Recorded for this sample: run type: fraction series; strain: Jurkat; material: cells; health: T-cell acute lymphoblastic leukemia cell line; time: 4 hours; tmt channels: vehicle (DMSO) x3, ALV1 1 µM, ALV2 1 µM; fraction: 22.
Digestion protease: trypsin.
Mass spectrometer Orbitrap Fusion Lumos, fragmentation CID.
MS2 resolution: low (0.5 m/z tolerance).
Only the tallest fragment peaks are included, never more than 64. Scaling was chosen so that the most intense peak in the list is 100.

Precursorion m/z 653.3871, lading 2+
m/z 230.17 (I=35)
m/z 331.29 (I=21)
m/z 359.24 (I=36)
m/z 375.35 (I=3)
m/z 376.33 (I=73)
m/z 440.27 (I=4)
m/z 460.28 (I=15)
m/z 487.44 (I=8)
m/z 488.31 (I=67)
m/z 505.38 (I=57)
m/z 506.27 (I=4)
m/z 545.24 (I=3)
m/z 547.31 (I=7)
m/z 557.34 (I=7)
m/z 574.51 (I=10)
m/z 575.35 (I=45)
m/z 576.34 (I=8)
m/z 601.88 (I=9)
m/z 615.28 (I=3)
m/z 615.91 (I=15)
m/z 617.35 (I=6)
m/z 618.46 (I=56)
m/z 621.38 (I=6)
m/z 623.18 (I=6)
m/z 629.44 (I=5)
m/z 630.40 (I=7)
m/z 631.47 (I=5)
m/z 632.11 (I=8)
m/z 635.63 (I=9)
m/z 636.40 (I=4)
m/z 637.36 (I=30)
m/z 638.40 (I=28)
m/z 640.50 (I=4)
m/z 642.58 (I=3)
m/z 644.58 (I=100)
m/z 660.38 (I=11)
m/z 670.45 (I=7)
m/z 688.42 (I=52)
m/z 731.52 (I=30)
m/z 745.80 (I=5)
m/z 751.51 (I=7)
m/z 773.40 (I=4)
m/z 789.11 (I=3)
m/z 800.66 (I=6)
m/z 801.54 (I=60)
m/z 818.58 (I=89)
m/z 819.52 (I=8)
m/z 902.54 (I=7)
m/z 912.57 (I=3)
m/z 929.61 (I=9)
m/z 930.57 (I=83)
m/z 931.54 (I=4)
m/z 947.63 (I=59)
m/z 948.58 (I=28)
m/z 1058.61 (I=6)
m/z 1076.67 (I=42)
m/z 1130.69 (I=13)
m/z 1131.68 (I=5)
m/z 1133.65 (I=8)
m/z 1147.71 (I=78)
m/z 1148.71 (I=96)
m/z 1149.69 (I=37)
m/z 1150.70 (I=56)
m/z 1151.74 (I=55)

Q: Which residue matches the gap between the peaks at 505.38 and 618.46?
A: Observed 113.08, residue mass 113.08, matched to leucine or isoleucine (L/I).

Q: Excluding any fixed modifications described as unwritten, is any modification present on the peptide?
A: Yes, a TMT 6/10/11-plex tag on the N-terminus and a TMT 6/10/11-plex tag on K7.

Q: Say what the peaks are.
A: 376.33 (y1 +K[+229.1629]) | 505.38 (y2 +E) | 618.46 (y3 +L) | 731.52 (y4 +L) | 818.58 (y5 +S) | 947.63 (y6 +E) | 359.24 (b1 +[+229.1629]-E) | 488.31 (b2 +E) | 575.35 (b3 +S) | 688.42 (b4 +L) | 801.54 (b5 +L) | 930.57 (b6 +E) | 487.44 (y2-H2O) | 800.66 (y5-H2O) | 929.61 (y6-H2O) | 557.34 (b3-H2O) | 670.45 (b4-H2O) | 912.57 (b6-H2O) | 331.29 (a1) | 460.28 (a2) | 547.31 (a3) | 660.38 (a4) | 902.54 (a6) | 644.58 (precursor-H2O^2+) | 506.27 (y2 M+1) | 576.34 (b3 M+1) | 819.52 (y5 M+1) | 931.54 (b6 M+1) | 948.58 (y6 M+1)

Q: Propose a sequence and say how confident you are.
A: [+229.1629]-EESLLEK[+229.1629], high, 95%; else [+229.1629]-EESIIEK[+229.1629], very low, 5%

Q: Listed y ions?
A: y1, y2, y3, y4, y5 and y6.

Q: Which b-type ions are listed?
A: b1, b2, b3, b4, b5 and b6.

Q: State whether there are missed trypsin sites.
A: None were missed.

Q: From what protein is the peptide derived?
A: Integrator complex subunit 8 (INTS8, Q75QN2), residues 30 to 36 (other genes whose proteins hold it: 2).